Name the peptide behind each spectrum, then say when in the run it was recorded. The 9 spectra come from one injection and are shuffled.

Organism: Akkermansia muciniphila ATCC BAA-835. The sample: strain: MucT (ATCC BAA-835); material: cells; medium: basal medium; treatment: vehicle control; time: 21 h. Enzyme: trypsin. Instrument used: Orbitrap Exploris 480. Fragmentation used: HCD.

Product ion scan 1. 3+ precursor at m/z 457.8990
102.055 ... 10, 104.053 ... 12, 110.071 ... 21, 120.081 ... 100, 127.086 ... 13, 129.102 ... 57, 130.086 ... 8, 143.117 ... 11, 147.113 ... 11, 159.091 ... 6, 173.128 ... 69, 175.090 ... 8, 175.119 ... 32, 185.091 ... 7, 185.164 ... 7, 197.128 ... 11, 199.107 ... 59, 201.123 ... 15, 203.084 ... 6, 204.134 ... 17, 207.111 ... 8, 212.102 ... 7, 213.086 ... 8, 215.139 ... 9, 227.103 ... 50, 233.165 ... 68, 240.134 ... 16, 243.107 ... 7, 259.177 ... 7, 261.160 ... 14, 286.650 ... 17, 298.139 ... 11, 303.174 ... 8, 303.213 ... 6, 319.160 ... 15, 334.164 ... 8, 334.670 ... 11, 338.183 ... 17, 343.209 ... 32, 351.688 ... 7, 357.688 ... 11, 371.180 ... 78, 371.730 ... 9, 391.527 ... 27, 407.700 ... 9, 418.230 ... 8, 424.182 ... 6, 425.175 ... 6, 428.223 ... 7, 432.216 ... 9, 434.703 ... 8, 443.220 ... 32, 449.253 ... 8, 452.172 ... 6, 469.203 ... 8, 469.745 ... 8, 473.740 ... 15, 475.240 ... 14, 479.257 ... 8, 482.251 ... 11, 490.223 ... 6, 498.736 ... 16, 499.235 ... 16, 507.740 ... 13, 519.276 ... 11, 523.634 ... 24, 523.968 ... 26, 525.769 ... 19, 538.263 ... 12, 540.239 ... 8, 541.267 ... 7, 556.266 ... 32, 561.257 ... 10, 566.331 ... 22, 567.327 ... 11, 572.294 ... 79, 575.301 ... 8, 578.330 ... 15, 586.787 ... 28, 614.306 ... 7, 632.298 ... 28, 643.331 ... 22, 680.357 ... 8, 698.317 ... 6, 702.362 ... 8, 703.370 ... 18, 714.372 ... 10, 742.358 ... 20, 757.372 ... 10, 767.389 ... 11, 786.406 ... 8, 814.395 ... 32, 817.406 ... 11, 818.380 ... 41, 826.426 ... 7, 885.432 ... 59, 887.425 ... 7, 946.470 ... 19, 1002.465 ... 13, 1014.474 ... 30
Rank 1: IFPEAGNAPHYR (very high)
Annotated peaks: y(1) (175.12), y(2) (338.18), y(3) (475.24), y(4) (572.29), y(4)++ (286.65), y(5) (643.33), y(6) (757.37), y(7) (814.40), y(7)++ (407.70), y(8) (885.43), y(8)++ (443.22), y(9) (1014.47), y(9)++ (507.74), y(10)++ (556.27), y(10)+++ (371.18), b(2) (261.16), y(8)-NH3++ (434.70), y(9)-H2O++ (498.74), a(2) (233.17), internal-AGN (243.11), internal-PEA (298.14), internal-PEAGN (469.20), internal-PEAGNA (540.24), immonium E (102.06), immonium H (110.07), immonium F (120.08), y(9)-H2O++ isotope (499.24)
tR = 18.8 min

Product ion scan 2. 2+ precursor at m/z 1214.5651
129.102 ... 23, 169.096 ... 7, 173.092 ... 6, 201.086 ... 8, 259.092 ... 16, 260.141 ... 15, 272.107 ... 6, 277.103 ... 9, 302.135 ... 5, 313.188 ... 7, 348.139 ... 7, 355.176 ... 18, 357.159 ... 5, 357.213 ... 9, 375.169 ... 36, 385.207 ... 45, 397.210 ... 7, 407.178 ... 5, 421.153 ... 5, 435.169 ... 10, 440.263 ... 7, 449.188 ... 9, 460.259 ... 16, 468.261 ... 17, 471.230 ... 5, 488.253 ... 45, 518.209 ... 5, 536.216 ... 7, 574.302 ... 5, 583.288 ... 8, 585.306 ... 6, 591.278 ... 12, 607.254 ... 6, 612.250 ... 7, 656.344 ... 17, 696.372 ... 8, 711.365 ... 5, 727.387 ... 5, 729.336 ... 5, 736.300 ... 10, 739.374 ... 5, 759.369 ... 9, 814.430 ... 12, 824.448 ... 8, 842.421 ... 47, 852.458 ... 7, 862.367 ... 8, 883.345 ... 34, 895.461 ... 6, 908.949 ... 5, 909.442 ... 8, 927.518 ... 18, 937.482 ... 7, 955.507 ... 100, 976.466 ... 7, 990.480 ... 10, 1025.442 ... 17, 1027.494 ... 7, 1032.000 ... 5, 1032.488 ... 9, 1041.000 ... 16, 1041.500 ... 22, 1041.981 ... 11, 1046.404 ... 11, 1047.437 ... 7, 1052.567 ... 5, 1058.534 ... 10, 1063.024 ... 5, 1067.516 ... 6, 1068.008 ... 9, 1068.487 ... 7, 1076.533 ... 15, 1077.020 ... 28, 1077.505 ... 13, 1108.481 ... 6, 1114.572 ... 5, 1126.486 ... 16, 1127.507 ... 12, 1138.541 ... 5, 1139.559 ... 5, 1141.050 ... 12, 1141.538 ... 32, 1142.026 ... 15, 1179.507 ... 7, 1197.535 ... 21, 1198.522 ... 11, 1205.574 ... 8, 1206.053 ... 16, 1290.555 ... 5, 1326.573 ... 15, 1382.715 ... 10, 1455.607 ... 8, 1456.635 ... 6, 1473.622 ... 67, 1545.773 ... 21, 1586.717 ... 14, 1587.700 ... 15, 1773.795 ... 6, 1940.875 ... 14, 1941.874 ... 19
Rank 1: MKDLPAWLPSKDYPACYTAEE (very high)
Annotated peaks: y(2) (277.10), y(3) (348.14), y(4) (449.19), y(5) (612.25), y(8) (883.35), y(9) (1046.40), y(13) (1473.62), y(14) (1586.72), y(17) (1940.88), y(18)++ (1027.49), b(2) (260.14), b(3) (375.17), b(4) (488.25), b(5) (585.31), b(6) (656.34), b(7) (842.42), b(8) (955.51), b(9) (1052.57), b(12) (1382.72), b(13) (1545.77), b(16)++ (908.95), b(17)++ (990.48), b(18)++ (1041.00), b(19)++ (1076.53), b(20)++ (1141.05), y(2)-H2O (259.09), y(13)-H2O (1455.61), b(3)-H2O (357.16), b(4)-NH3 (471.23), b(8)-H2O (937.48), b(18)-H2O++ (1032.00), b(18)-NH3++ (1032.49), b(19)-H2O++ (1067.52), b(19)-NH3++ (1068.01), a(4) (460.26), a(7) (814.43), a(8) (927.52), parent-H2O++ (1205.57), parent-NH3++ (1206.05), internal-PA (169.10), internal-TA (173.09), internal-AE (201.09), internal-PAC (272.11), internal-TAE (302.14), internal-PSK (313.19), internal-PAW (355.18), internal-KDL (357.21), internal-DLPA (397.21), internal-YPAC (435.17), internal-LPAW (468.26), internal-PACYT (536.22), internal-PSKDY (591.28), internal-PACYTA (607.25), b(18)++ isotope (1041.50), y(17) isotope (1941.87)
tR = 34.6 min

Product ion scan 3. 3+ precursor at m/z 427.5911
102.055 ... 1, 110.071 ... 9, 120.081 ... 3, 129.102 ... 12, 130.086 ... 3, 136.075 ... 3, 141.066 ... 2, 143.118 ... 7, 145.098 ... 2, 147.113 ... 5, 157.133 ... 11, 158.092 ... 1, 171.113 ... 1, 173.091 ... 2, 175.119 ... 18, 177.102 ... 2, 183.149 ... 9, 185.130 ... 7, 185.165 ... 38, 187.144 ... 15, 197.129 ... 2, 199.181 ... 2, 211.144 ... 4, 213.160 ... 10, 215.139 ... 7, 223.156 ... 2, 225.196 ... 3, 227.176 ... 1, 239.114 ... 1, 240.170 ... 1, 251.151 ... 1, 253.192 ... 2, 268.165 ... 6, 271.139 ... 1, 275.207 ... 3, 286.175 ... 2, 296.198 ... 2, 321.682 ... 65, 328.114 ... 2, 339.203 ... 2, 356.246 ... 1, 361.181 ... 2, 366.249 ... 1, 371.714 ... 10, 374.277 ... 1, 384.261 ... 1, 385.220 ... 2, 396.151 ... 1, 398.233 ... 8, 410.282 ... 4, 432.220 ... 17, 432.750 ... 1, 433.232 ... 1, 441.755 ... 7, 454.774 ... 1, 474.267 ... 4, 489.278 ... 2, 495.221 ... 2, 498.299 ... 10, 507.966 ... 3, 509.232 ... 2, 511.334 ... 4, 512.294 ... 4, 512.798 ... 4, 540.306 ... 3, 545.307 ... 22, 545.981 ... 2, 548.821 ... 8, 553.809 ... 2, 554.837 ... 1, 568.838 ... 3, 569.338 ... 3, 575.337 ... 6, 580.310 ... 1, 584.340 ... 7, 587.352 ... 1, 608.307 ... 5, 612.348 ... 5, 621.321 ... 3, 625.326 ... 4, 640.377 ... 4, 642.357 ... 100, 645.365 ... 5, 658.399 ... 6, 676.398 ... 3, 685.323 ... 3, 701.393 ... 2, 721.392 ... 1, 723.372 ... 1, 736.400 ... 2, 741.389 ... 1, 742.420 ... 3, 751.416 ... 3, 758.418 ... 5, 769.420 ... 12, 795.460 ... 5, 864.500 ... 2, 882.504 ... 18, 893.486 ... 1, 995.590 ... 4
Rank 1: IATLLEEHVKK (very high)
Annotated peaks: y(1) (147.11), y(2) (275.21), y(3) (374.28), y(4) (511.33), y(5) (640.38), y(6) (769.42), y(7) (882.50), y(7)++ (441.76), y(8) (995.59), y(8)++ (498.30), y(9)++ (548.82), y(10)++ (584.34), b(2) (185.13), b(3) (286.18), y(1)-H2O (129.10), y(1)-NH3 (130.09), y(6)-H2O (751.42), y(7)-H2O (864.50), y(7)-H2O++ (432.75), y(9)-NH3++ (540.31), y(10)-H2O++ (575.34), b(3)-H2O (268.17), a(2) (157.13), internal-EEH (396.15), internal-EEHV (495.22), internal-LEEH (509.23), immonium E (102.06), immonium H (110.07)
tR = 16.0 min

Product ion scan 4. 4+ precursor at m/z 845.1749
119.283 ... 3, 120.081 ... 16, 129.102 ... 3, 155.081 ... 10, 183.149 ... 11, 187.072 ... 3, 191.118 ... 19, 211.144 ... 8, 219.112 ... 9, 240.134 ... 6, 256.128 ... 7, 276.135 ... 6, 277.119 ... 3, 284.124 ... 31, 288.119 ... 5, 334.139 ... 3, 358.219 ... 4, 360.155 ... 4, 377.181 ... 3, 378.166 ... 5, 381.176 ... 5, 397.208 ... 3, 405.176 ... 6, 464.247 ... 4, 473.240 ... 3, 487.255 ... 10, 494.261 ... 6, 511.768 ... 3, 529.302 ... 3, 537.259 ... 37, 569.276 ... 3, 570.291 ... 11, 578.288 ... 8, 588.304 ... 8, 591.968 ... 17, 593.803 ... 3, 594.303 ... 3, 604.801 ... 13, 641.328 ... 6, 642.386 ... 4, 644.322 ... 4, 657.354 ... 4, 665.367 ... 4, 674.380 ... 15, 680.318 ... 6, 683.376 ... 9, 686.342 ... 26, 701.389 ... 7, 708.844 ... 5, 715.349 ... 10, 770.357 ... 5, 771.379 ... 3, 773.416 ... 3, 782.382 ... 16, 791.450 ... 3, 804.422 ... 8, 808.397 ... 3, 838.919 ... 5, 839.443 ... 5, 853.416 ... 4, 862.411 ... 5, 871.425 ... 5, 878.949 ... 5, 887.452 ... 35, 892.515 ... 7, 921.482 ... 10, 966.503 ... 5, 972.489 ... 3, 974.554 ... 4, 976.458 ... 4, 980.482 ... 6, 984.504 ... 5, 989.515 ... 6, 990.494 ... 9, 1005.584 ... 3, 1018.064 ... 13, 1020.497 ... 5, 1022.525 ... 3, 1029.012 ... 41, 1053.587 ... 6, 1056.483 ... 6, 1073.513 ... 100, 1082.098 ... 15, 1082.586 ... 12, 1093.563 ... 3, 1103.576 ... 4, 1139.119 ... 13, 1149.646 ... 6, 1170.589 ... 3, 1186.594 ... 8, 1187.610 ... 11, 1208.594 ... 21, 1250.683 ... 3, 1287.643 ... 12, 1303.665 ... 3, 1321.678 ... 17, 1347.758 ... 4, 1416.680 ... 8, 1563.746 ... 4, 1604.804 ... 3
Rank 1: AFGEFQKLTADLPGEPLFETIPNFHNTTSR (very high)
Annotated peaks: y(4) (464.25), y(5) (578.29), y(6) (715.35), y(7) (862.41), y(8) (976.46), y(9) (1073.51), y(9)++ (537.26), y(10) (1186.59), y(10)++ (593.80), y(11) (1287.64), y(11)++ (644.32), y(12) (1416.68), y(12)++ (708.84), y(13) (1563.75), y(13)++ (782.38), y(14)++ (838.92), y(15)++ (887.45), y(15)+++ (591.97), y(17)++ (980.48), y(18)++ (1029.01), y(18)+++ (686.34), b(2) (219.11), b(3) (276.14), b(4) (405.18), b(7) (808.40), b(8) (921.48), b(9) (1022.53), b(9)++ (511.77), b(10) (1093.56), b(11) (1208.59), b(11)++ (604.80), b(12) (1321.68), b(15) (1604.80), y(9)-NH3 (1056.48), y(18)-NH3++ (1020.50), b(12)-H2O (1303.67), b(18)-H2O++ (972.49), a(2) (191.12), a(4) (377.18), internal-PG (155.08), internal-LP-CO (183.15), internal-GE (187.07), internal-LP (211.14), internal-EF (277.12), internal-PGE (284.12), internal-TAD (288.12), internal-FGE (334.14), internal-FET-H2O (360.16), internal-FET (378.17), internal-PGEP (381.18), internal-ADLP (397.21), internal-EPLF (487.26), internal-PGEPL (494.26), internal-PLFET (588.30), internal-PGEPLF (641.33), internal-PLFETI (701.39), immonium F (120.08), y(10)++ isotope (594.30)
Further peaks fit a co-eluting peptide: GSLNGASFRVPTPTGSLTDFVAVLK [z=3] - y(8) (892.52), b(10) (989.52), y(11) (1149.65), b(12) (1187.61), y(13) (1347.76)
tR = 44.4 min

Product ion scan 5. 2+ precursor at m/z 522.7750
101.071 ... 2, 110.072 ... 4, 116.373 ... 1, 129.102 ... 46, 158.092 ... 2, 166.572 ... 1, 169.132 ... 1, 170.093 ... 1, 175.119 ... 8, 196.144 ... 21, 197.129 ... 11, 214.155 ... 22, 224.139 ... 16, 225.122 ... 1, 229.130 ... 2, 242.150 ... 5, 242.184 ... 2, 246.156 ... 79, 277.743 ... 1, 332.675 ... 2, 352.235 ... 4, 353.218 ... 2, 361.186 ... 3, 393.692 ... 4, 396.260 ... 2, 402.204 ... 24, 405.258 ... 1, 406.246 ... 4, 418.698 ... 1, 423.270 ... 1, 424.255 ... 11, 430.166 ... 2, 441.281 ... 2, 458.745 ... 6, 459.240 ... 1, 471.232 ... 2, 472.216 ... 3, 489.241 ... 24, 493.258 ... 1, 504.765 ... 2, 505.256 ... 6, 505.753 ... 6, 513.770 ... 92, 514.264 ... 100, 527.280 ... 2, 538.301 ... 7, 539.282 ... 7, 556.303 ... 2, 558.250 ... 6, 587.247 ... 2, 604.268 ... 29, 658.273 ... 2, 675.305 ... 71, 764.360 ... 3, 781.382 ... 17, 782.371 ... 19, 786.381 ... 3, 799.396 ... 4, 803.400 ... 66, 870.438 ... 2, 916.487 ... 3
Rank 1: QLKADQDAR (very high)
Annotated peaks: y(1) (175.12), y(2) (246.16), y(3) (361.19), y(4) (489.24), y(5) (604.27), y(6) (675.31), y(7) (803.40), y(7)++ (402.20), y(8) (916.49), y(8)++ (458.75), b(2) (242.15), b(4) (441.28), b(5) (556.30), b(7) (799.40), b(8) (870.44), y(1)-NH3 (158.09), y(2)-NH3 (229.13), y(4)-H2O (471.23), y(4)-NH3 (472.22), y(5)-NH3 (587.25), y(6)-NH3 (658.27), y(7)-NH3 (786.38), y(7)-NH3++ (393.69), b(2)-H2O (224.14), b(2)-NH3 (225.12), b(3)-H2O (352.24), b(3)-NH3 (353.22), b(4)-H2O (423.27), b(4)-NH3 (424.26), b(5)-H2O (538.30), b(5)-NH3 (539.28), b(7)-H2O (781.38), b(7)-NH3 (782.37), a(1) (101.07), a(2) (214.16), parent-H2O++ (513.77), parent-NH3++ (514.26), internal-LK (242.18)
tR = 7.3 min

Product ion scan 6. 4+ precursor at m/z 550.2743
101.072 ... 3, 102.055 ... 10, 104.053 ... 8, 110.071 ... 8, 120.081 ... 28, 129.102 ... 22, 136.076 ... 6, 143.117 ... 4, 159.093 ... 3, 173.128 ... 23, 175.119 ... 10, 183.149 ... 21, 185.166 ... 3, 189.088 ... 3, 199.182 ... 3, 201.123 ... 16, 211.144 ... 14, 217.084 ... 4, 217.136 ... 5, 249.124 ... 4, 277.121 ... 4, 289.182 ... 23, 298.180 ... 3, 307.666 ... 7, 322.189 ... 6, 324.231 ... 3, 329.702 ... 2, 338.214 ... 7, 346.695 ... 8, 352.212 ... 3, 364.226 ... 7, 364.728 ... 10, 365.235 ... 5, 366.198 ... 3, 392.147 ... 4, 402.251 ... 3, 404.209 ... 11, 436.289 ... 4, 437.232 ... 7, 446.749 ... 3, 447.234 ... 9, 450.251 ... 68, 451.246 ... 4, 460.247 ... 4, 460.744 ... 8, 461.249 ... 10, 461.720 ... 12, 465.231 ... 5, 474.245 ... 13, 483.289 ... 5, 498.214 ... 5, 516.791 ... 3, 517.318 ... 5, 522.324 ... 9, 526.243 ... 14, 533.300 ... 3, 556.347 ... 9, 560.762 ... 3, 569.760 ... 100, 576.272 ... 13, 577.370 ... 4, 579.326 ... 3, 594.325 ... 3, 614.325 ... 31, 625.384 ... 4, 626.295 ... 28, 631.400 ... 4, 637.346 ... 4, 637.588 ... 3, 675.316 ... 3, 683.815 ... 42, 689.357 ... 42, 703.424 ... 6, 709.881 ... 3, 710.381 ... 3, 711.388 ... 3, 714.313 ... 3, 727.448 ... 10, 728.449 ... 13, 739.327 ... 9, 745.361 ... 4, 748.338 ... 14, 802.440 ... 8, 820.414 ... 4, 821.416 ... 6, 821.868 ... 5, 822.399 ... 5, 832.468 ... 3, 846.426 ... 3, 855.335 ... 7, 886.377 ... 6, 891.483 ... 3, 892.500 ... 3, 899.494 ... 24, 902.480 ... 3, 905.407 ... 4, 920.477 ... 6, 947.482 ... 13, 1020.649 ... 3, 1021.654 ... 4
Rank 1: KKGIEFEDISEDDDVRFR (very high)
Annotated peaks: y(1) (175.12), y(2) (322.19), y(4)++ (289.18), y(5)++ (346.70), y(6)++ (404.21), y(7)++ (461.72), y(8)++ (526.24), y(9)++ (569.76), y(10)++ (626.30), y(11)++ (683.82), y(12)++ (748.34), y(13)++ (821.87), b(2)++ (129.10), b(5) (556.35), b(6)++ (352.21), b(8) (947.48), b(8)++ (474.25), b(17)+++ (675.32), y(7)-NH3 (905.41), y(12)-H2O++ (739.33), internal-IS-CO (173.13), internal-SE-CO (189.09), internal-IS (201.12), internal-SE (217.08), internal-EF-CO (249.12), internal-EF (277.12), internal-FED (392.15), immonium E (102.06), immonium F (120.08)
tR = 25.2 min

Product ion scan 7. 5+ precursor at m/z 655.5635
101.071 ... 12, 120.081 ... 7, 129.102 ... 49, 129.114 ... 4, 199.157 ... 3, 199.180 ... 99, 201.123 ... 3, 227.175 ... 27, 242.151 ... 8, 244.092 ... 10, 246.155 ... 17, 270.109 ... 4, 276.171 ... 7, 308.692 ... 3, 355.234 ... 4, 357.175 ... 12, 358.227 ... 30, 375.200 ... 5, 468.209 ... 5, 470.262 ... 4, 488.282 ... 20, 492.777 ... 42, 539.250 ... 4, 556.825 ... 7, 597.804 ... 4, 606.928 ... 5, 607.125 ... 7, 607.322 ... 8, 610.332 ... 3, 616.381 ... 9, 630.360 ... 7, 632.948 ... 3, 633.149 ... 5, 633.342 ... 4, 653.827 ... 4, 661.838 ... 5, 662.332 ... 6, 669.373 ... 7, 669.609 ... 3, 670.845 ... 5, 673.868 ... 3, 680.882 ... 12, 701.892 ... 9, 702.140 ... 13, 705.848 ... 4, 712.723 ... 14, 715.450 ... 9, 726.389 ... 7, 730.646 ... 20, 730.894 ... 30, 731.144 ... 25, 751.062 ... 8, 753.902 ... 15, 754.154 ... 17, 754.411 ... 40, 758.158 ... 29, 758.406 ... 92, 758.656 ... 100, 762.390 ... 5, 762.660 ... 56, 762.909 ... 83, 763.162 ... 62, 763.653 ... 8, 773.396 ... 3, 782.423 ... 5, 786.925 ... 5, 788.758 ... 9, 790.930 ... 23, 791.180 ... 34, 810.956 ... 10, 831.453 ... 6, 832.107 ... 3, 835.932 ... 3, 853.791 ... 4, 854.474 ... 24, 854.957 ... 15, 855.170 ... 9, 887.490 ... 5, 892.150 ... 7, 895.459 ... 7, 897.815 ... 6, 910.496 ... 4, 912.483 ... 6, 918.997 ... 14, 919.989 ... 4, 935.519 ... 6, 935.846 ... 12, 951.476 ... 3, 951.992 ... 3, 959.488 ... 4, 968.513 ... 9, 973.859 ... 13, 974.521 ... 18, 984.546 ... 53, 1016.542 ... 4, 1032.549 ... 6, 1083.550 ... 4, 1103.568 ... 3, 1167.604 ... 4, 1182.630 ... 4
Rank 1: IIQDLQAKIDGNKESLFTFKPGDVKLEAR (very high)
Annotated peaks: y(2) (246.16), y(3) (375.20), y(4) (488.28), y(5) (616.38), y(5)++ (308.69), y(6) (715.45), y(6)++ (358.23), y(8) (887.49), y(9) (984.55), y(9)++ (492.78), y(10)++ (556.83), y(11)++ (630.36), y(12)++ (680.88), y(13)++ (754.41), y(14)++ (810.96), y(15)++ (854.47), y(16)++ (919.00), y(19)+++ (712.72), y(20)+++ (751.06), y(21)++ (1182.63), y(21)+++ (788.76), y(22)+++ (831.45), y(24)+++ (897.82), y(25)+++ (935.52), y(26)+++ (973.86), y(27)+++ (1016.54), y(27)^5 (610.33), y(28)^5 (632.95), b(2) (227.18), b(3) (355.23), b(4) (470.26), b(23)+++ (853.79), y(17)-NH3++ (974.52), a(2) (199.18), internal-PGD (270.11), internal-IQD (357.18), immonium Q (101.07), immonium F (120.08), immonium R (129.11), y(28)^5 isotope (633.15), y(25)+++ isotope (935.85)
tR = 31.7 min

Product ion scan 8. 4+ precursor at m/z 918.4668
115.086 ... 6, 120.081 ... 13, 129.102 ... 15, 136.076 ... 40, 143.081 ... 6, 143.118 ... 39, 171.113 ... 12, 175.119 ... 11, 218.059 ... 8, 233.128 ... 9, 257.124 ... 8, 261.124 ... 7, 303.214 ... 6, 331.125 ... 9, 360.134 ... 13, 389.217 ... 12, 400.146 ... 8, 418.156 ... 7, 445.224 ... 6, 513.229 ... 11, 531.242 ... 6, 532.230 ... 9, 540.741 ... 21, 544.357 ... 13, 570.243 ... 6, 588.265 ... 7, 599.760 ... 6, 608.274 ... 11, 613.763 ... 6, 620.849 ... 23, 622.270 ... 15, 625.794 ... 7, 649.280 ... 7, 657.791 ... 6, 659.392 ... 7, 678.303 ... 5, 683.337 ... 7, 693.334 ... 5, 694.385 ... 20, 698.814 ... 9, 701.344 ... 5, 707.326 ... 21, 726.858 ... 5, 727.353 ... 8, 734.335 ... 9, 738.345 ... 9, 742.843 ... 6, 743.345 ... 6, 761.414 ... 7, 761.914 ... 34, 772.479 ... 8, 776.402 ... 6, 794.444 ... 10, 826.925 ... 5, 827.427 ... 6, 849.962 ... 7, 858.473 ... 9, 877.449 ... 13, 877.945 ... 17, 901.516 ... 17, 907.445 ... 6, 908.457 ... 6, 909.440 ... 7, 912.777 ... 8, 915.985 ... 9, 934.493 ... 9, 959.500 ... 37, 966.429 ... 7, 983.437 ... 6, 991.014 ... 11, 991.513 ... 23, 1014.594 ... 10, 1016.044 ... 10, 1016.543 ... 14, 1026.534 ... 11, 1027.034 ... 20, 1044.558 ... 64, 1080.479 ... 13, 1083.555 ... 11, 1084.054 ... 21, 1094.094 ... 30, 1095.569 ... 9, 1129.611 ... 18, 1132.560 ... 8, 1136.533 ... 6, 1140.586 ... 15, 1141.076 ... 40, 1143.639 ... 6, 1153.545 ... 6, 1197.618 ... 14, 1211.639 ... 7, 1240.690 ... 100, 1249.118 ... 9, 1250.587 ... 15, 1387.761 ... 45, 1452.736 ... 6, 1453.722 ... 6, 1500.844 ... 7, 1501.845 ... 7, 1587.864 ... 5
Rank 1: GLPYKSFDGNGNYAVGISDQSIFPEIELDQIKR (very high)
Annotated peaks: y(1) (175.12), y(2) (303.21), y(4) (544.36), y(5) (659.39), y(6) (772.48), y(7) (901.52), y(8) (1014.59), y(9) (1143.64), y(10) (1240.69), y(10)++ (620.85), y(11) (1387.76), y(11)++ (694.39), y(12) (1500.84), y(13) (1587.86), y(13)++ (794.44), y(14)++ (858.47), y(15)++ (915.99), y(16)++ (959.50), y(17)++ (1016.04), y(18)++ (1044.56), y(19)++ (1094.09), y(20)++ (1129.61), b(2) (171.11), b(8) (908.46), b(11) (1136.53), b(12) (1250.59), b(12)++ (625.79), b(13)++ (707.33), b(14)++ (742.84), y(14)-NH3++ (849.96), b(7)-NH3 (776.40), b(13)-NH3++ (698.81), b(14)-NH3++ (734.34), a(2) (143.12), internal-PY-CO (233.13), internal-PY (261.12), internal-SDQ (331.13), internal-PYK (389.22), internal-SDQS (418.16), internal-PYKSFD (738.35), immonium F (120.08), immonium Y (136.08), b(14)++ isotope (743.35), y(17)++ isotope (1016.54), y(12) isotope (1501.85)
tR = 40.2 min

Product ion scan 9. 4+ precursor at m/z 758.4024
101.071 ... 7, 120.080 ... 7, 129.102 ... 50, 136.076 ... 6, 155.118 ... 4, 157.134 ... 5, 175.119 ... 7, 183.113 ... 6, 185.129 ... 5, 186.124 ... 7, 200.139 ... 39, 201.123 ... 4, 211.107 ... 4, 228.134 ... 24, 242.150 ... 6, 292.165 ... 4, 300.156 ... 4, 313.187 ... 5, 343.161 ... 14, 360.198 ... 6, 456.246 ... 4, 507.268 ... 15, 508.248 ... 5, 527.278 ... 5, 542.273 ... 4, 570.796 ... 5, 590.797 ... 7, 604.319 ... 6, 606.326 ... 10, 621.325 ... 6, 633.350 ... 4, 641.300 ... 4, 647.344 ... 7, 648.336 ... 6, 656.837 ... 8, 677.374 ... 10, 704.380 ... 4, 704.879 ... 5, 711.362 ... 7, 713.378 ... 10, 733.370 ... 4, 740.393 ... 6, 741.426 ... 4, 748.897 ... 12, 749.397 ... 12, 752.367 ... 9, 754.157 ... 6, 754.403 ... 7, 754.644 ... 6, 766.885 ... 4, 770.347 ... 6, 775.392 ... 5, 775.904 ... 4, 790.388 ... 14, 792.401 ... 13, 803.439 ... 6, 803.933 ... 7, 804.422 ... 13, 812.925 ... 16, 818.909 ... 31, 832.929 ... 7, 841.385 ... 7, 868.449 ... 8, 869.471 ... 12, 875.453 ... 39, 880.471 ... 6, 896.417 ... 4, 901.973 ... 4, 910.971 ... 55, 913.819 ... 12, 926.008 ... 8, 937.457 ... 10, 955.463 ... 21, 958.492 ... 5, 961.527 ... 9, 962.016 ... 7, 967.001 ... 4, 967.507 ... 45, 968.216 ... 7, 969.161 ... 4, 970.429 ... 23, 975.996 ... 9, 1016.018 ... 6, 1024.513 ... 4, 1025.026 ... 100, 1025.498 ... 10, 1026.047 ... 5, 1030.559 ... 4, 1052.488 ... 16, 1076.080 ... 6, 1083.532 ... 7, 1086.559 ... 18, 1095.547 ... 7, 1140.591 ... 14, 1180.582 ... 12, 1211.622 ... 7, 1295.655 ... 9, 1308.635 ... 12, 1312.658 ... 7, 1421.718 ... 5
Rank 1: KYTDIMKTQALIQALTAGKYDAVFGGAR (high)
Annotated peaks: y(1) (175.12), y(4) (360.20), y(5) (507.27), y(7) (677.37), y(8) (792.40), y(9) (955.46), y(11) (1140.59), y(11)++ (570.80), y(12) (1211.62), y(13) (1312.66), y(13)++ (656.84), y(14)++ (713.38), y(15)++ (748.90), y(16)++ (812.93), y(17)++ (869.47), y(18)++ (926.01), y(19)++ (961.53), y(21)++ (1076.08), y(26)+++ (913.82), b(2) (292.17), b(4) (508.25), b(5) (621.33), b(6) (752.37), b(7) (880.47), b(10)++ (590.80), b(11)++ (647.34), b(14)++ (803.44), y(9)-H2O (937.46), y(13)-NH3 (1295.66), y(14)-H2O++ (704.38), y(15)-NH3++ (740.39), y(16)-H2O++ (803.93), y(16)-NH3++ (804.42), parent-NH3++++ (754.16), internal-QAL (313.19), immonium Q (101.07), immonium F (120.08), immonium Y (136.08), y(14)-H2O++ isotope (704.88), y(15)++ isotope (749.40), parent-NH3++++ isotope (754.40)
Further peaks fit a co-eluting peptide: NLDLALSQIQKDFGENAIMR [z=3] - b(2) (228.13), b(3) (343.16), b(4) (456.25), y(5) (604.32), y(6) (733.37), y(7) (790.39), y(9) (1052.49), y(10) (1180.58), y(11) (1308.64), y(12) (1421.72)
tR = 44.9 min